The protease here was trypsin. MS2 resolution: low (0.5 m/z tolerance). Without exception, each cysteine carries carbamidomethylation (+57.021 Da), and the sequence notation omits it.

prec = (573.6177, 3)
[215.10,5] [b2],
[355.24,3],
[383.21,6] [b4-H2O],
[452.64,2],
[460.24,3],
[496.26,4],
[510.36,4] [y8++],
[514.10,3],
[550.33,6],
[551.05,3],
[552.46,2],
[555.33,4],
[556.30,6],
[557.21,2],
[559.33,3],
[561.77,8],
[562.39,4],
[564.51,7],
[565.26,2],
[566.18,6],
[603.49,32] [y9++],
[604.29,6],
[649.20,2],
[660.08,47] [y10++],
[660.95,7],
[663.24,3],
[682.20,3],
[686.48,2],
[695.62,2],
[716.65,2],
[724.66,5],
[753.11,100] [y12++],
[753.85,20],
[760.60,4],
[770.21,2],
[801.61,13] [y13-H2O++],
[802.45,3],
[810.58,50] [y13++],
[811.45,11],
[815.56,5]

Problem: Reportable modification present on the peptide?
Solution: No, none to report.

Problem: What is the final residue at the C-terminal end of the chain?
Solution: Lysine [K].

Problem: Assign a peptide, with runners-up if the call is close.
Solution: VDGELWDLDRPFEK
Reliability: 99%